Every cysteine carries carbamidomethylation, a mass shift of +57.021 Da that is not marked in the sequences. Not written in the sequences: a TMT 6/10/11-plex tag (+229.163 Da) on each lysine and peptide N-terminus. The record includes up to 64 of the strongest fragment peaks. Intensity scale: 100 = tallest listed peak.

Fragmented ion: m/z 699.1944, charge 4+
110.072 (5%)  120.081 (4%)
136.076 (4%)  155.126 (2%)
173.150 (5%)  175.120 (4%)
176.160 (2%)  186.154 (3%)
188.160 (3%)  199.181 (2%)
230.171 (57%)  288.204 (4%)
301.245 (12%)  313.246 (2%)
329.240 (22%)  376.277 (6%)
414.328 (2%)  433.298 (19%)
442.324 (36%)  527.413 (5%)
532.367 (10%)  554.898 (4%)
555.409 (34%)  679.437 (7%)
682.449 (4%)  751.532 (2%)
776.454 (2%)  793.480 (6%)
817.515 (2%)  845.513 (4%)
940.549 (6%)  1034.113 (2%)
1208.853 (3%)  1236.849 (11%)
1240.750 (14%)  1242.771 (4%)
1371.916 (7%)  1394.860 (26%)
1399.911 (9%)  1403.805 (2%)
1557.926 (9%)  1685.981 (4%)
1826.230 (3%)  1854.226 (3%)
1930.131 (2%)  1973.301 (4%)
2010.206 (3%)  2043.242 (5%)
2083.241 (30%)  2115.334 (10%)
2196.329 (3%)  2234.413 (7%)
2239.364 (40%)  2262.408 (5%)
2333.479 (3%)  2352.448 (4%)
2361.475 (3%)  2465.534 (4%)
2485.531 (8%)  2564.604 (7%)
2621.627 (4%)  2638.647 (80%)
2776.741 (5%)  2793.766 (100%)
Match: VLIPVKQYPKFNFVGK
Conf.: 0.99
Mods: only the fixed ones
Theoretical neutral mass: 2792.7492 Da
Intensity explained: 71%
Bonds covered: 13 of 15
Measured neutral mass: 2792.748 Da
Residues the ladder does not order: P4-V5, P9-K10
Assigned peaks: 120.081 (imm F) | 136.076 (imm Y) | 230.171 (intact tag) | 301.245 (a1) | 329.240 (b1) | 376.277 (y1) | 414.328 (a2) | 433.298 (y2) | 442.324 (b2) | 527.413 (a3) | 532.367 (y3) | 554.898 (b6^2) | 555.409 (b3) | 679.437 (y4) | 682.449 (internal PVKQ) | 751.532 (b5) | 776.454 (y5-17) | 793.480 (y5) | 845.513 (internal PVKQY) | 940.549 (y6) | 1208.853 (a7) | 1236.849 (b7) | 1371.916 (a8) | 1394.860 (y8) | 1399.911 (b8) | 1557.926 (y9) | 1685.981 (y10) | 1826.230 (a10) | 1854.226 (b10) | 2043.242 (y11) | 2115.334 (b12) | 2234.413 (a13) | 2239.364 (y13) | 2262.408 (b13) | 2333.479 (a14) | 2352.448 (y14) | 2361.475 (b14) | 2465.534 (y15) | 2793.766 (parent)

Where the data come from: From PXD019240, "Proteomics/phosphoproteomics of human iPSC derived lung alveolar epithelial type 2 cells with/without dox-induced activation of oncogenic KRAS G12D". Sample: Homo sapiens. Experimental condition: strain: iPSC line with NKX2-1 GFP and SFTPC tdTomato reporters; material: iPSC-derived alveolar epithelial type 2 cells; genotype: doxycycline-inducible KRAS G12D in AAVS1; extract: whole proteome; tmt mix: doxycycline vs vehicle. Digestion protease: trypsin. MS/MS acquired on Q Exactive HF-X. Charge deconvolution was applied to those fragments whose charge was readable.